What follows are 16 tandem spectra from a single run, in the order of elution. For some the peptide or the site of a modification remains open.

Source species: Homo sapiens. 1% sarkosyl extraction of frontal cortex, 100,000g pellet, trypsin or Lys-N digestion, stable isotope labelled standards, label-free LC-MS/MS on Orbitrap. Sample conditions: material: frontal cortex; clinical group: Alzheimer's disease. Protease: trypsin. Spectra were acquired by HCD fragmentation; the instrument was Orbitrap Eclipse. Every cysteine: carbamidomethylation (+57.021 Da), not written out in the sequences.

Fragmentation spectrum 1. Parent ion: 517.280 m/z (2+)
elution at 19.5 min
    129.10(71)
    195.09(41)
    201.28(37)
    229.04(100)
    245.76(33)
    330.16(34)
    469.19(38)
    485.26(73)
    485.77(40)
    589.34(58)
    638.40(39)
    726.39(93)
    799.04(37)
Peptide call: GHIHATEIR
Estimated confidence: 90%
Modifications: none
Source protein: Kalirin (KALRN, O60229)
Residues: 1202-1210
Fragment assignments:
726.39: y6
589.34: y5
195.09: b2

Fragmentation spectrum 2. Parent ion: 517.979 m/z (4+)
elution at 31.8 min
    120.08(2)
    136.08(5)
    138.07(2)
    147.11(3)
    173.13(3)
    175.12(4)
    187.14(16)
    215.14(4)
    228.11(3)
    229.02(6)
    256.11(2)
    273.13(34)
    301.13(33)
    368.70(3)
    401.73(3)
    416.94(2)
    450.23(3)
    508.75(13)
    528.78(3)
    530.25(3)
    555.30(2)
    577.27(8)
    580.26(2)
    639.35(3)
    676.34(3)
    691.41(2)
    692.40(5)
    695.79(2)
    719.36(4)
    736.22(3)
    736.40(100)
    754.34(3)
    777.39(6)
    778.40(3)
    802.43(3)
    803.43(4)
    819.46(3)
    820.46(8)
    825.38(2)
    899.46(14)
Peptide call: KCQYVGNCSFAHSPEER
Estimated confidence: 90%
Modifications: only the fixed ones
Fragment assignments:
136.08: Imm-Y
175.12: y1
530.25: y4
754.34: y6
695.79: y12^2+
120.08: Imm-F
825.38: y7
580.26: b4

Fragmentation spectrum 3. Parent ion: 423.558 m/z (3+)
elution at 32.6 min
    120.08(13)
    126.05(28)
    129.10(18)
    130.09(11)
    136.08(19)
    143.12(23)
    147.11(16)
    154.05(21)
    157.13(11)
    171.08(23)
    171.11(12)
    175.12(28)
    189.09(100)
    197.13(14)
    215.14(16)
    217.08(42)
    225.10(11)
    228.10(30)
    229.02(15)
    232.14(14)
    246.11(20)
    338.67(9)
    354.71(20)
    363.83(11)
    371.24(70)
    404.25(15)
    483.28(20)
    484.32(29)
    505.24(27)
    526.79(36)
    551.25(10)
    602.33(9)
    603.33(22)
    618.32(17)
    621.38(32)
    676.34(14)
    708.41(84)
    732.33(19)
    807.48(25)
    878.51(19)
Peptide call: SESSAVSHIPVR
Estimated confidence: 99%
Modifications: none
Source protein: Ankyrin-3 (ANK3, Q12955)
Residues: 2952-2963
Fragment assignments:
189.09: a2
708.41: y6
371.24: y3
217.08: b2
526.79: y10^2+
621.38: y5
228.10: int SSA-H2O
484.32: y4
175.12: y1
807.48: y7
143.12: int AV-CO
354.71: y6^2+
246.11: int SSA
483.28: y9^2+
878.51: y8
404.25: y7^2+
197.13: int PV
171.11: int AV
225.10: int SH

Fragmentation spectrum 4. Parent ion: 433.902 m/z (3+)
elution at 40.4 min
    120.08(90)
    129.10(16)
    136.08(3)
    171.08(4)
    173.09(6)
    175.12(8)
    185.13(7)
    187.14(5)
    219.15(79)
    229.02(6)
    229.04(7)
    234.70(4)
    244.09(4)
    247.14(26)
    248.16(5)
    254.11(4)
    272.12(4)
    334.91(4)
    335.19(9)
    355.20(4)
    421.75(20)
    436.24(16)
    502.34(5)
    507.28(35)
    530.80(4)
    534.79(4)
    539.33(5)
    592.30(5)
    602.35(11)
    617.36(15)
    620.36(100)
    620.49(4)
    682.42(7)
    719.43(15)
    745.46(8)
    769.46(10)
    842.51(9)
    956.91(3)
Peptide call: VNEDPKDTLLR
Estimated confidence: 90%
Modifications: none
Source protein: Kinesin-like protein KIF3C (KIF3C, O14782)
Residues: 371-381
Fragment assignments:
421.75: y7^2+
617.36: y5
842.51: y7
745.46: y6
175.12: y1
502.34: y4
592.30: y10-NH3^2+
534.79: y9-H2O^2+
Likely interfering peptide: FVIATSTK, 2+, precursor 433.75. Ions: b2 247.14, y2 248.16, y3 335.19, y4 436.24, y5 507.28, y6 620.36, y7 719.43

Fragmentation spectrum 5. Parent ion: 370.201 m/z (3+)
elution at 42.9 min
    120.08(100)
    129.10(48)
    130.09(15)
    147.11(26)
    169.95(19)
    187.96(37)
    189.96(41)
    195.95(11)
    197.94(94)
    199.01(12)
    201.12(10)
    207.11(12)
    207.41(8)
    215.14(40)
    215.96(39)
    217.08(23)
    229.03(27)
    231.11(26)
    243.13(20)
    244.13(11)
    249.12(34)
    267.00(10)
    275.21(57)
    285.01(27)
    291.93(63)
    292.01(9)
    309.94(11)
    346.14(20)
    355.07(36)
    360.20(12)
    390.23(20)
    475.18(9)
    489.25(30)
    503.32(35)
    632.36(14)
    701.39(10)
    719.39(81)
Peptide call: IEFSELDKK
Estimated confidence: 99%
Modifications: none
Source protein: Phosphomannomutase 1 (PMM1, Q92871)
Residues: 151-159
Fragment assignments:
120.08: Imm-F
719.39: y6
275.21: y2
129.10: y1-H2O
215.14: a2
503.32: y4
489.25: y8-H2O^2+
147.11: y1
217.08: int SE
243.13: b2
390.23: y3
130.09: y1-NH3
632.36: y5
360.20: y6^2+
244.13: int DK
701.39: y6-H2O

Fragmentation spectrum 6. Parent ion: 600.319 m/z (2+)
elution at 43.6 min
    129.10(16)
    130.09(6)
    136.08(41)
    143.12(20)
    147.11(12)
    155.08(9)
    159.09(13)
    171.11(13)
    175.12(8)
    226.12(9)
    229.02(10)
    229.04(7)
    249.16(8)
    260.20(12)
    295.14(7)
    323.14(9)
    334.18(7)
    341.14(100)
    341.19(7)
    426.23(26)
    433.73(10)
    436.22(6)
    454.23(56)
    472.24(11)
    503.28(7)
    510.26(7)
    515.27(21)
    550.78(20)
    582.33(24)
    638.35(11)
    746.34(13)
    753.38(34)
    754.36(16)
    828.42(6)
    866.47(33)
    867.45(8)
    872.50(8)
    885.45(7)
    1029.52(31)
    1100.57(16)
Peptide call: VAYLDKEFSK
Estimated confidence: 99%
Modifications: none
Source protein: GRIP1-associated protein 1 (GRIPAP1, Q4V328)
Residues: 45-54
Fragment assignments:
136.08: Imm-Y
753.38: y6
866.47: y7
1029.52: y8
515.27: y8^2+
550.78: y9^2+
143.12: a2
1100.57: y9
129.10: y1-H2O
171.11: b2
147.11: y1
638.35: y5
433.73: y7^2+
334.18: b3
510.26: y4
130.09: y1-NH3

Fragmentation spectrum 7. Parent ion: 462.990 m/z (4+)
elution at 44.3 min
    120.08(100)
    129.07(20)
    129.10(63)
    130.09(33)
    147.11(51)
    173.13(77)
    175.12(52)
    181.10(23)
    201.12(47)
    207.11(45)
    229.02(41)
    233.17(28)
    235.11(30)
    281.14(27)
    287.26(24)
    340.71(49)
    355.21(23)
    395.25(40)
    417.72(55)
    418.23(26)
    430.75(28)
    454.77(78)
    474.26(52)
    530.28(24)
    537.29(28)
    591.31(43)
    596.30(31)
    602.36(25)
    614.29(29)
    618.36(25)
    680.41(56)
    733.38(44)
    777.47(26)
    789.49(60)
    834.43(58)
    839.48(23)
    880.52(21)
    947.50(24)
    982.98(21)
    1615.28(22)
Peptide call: KHETTASFLTDSLDKR
Estimated confidence: 90%
Modifications: none
Source protein: A-kinase anchor protein 10, mitochondrial (AKAP10, O43572)
Residues: 191-206
Fragment assignments:
120.08: Imm-F
834.43: y7
417.72: y7^2+
474.26: y8^2+
175.12: y1
733.38: y6
591.31: y10^2+
418.23: y3
618.36: y5
947.50: y8

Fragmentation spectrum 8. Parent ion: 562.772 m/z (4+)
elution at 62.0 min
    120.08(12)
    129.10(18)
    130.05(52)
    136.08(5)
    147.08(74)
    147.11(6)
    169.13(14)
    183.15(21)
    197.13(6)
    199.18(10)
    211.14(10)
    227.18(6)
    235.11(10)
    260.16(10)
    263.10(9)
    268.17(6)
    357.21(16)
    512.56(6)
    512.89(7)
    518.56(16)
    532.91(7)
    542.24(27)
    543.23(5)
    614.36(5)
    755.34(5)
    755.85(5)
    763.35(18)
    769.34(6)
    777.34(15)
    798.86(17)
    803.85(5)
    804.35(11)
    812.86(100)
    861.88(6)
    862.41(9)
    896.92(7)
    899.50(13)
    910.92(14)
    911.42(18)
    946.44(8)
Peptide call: DGKWQNVHFHCSGAPVAPLQ
Estimated confidence: 90%
Modifications: only the fixed ones
Source protein: Calcium/calmodulin-dependent protein kinase type II subunit beta (CAMK2B, Q13554)
Residues: 647-666
Fragment assignments:
812.86: b14^2+
147.08: y1
130.05: y1-NH3
542.24: b14^3+
183.15: int PL-CO
911.42: b16^2+ iso1
357.21: y3
518.56: b13^3+
777.34: b13^2+
169.13: int PV-CO
910.92: b16^2+
120.08: Imm-F
804.35: b14-NH3^2+
211.14: int PL
260.16: y2
946.44: b17^2+
268.17: int APV
197.13: int PV
803.85: b14-H2O^2+

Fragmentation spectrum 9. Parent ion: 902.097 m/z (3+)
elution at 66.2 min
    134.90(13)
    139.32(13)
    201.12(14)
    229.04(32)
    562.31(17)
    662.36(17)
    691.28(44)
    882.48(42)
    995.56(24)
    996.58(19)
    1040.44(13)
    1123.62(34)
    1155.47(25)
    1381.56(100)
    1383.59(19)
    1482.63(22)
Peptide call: KASNPVEVGIQVTPEDDDCLSTSSR
Estimated confidence: 90%
Modifications: only the fixed ones
Source protein: BCL11 transcription factor A (BCL11A, Q9H165)
Residues: 94-118
Fragment assignments:
1381.56: y12
691.28: y12^2+
882.48: b9
1123.62: b11
1155.47: y10
995.56: b10
1482.63: y13
662.36: b13^2+
562.31: b11^2+
201.12: int VT
1040.44: y9

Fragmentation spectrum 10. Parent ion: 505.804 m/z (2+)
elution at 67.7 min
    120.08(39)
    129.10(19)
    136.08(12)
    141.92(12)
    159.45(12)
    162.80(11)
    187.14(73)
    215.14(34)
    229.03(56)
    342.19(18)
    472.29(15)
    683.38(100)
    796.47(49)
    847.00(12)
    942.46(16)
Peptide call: TILPNPLSR
Estimated confidence: 90%
Modifications: none
Source protein: Receptor-type tyrosine-protein phosphatase R (PTPRR, Q15256)
Residues: 423-431
Fragment assignments:
683.38: y6
187.14: a2
796.47: y7
215.14: b2
342.19: y6^2+
472.29: y4

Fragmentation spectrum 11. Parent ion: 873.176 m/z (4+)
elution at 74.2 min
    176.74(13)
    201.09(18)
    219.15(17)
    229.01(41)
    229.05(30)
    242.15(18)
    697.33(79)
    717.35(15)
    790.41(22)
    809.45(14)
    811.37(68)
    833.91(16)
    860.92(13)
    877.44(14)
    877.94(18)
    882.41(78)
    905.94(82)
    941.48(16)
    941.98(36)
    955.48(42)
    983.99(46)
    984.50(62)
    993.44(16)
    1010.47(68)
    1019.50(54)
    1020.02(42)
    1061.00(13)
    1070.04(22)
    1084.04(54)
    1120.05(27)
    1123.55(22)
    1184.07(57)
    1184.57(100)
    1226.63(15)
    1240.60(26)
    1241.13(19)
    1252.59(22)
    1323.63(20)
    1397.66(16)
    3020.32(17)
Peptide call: VFPVRPGSGRPEGGADSSGVGAEAELQANPFYDR
Estimated confidence: 90%
Modifications: none
Source protein: ATP synthase mitochondrial F1 complex assembly factor 1 (ATPAF1, Q5TC12)
Residues: 46-79
Fragment assignments:
1184.57: b25^2+ iso1
905.94: b19^2+
697.33: y5
882.41: y7
811.37: y6
1010.47: y8
984.50: b21^2+ iso1
1184.07: b25^2+
1019.50: b22^2+
1084.04: b23^2+
983.99: b21^2+
955.48: b20^2+
1240.60: b26^2+
1123.55: y9
1252.59: y10
790.41: b16^2+
1323.63: y11
201.09: int AE
242.15: int LQ
219.15: a2
993.44: y8-NH3
1397.66: y28^2+
833.91: b17^2+
877.44: b18^2+

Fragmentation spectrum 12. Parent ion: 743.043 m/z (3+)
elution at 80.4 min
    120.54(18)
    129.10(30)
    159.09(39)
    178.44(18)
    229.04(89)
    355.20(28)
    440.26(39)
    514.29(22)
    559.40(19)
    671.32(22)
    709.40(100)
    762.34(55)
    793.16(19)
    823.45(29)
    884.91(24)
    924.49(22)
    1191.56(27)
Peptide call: KSDCTGLPLSMLTNPATPPAR
Estimated confidence: 90%
Modifications: only the fixed ones
Source protein: PiggyBac transposable element-derived protein 5 (PGBD5, Q8N414)
Residues: 370-390
Fragment assignments:
709.40: y7
762.34: b7
440.26: y4
823.45: y8
355.20: y7^2+
924.49: y9

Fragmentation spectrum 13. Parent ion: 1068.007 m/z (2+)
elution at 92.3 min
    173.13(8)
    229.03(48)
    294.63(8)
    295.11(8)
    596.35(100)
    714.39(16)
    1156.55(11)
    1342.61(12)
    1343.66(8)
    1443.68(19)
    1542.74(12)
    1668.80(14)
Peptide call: MYANLVTGECVWDPPAGVR
Estimated confidence: 90%
Modifications: only the fixed ones
Source protein: Rho GTPase-activating protein 39 (ARHGAP39, Q9C0H5)
Residues: 42-60
Fragment assignments:
596.35: y6
1443.68: y13
1542.74: y14
1342.61: y12
1156.55: y10
295.11: b2

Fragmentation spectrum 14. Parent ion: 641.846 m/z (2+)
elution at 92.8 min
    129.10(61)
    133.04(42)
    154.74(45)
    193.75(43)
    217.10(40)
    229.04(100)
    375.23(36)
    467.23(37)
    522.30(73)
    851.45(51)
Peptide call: KFVGAANYREK
Estimated confidence: 60%
Next best: other (confidence 40%)
Fragment assignments:
129.10: y1-H2O
851.45: b8
375.23: b3

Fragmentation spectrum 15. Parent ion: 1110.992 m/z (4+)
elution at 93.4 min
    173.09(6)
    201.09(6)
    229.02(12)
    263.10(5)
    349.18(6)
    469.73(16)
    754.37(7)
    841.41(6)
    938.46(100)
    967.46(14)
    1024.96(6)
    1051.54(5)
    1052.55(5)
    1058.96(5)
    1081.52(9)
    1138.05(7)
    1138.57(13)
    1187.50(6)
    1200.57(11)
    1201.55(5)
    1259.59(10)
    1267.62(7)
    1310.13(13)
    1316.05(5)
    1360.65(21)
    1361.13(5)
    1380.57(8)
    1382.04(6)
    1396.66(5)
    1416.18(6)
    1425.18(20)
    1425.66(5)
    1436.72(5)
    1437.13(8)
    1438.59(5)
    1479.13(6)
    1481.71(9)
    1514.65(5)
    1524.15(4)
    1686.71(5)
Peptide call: DFLPEKHDAFPCSEEQGQQEEEELTAEESLPSYLESSR
Estimated confidence: 90%
Modifications: only the fixed ones
Source protein: Ankyrin-3 (ANK3, Q12955)
Residues: 2374-2411
Fragment assignments:
938.46: y8
469.73: y8^2+
1138.57: y10
1200.57: b10
1437.13: b24^2+
1380.57: b23^2+
1267.62: y11
754.37: y6
841.41: y7
201.09: int AE
349.18: y3
1479.13: b25-NH3^2+
173.09: int TA
1686.71: b29-H2O^2+
263.10: b2
1514.65: b26-NH3^2+
1396.66: y12
1052.55: y9 iso1
1316.05: b22^2+
1051.54: y9

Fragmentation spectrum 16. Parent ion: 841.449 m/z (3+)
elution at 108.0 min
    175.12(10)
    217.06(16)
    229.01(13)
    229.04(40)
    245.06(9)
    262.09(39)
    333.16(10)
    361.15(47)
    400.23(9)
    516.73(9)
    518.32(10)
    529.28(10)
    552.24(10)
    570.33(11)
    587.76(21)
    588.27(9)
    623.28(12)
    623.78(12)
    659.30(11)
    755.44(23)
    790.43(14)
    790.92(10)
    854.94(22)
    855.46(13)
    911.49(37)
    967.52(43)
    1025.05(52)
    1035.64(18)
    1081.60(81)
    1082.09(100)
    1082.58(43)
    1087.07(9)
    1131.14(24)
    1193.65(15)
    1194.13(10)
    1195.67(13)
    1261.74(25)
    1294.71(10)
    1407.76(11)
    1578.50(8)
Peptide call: M[Oxidation]NVLNLLEEVLRDPDLLPQER
Estimated confidence: 99%
Modifications: oxidation on M1
Source protein: Ras-specific guanine nucleotide-releasing factor 2 (RASGRF2, O14827)
Residues: 941-961
Fragment assignments:
1081.60: y18^2+
1025.05: y17^2+
361.15: b3
967.52: y8
262.09: b2
911.49: y15^2+
1131.14: y19^2+
755.44: y6
854.94: y14^2+
790.43: y13^2+
333.16: a3
529.28: y4
175.12: y1
245.06: b2-NH3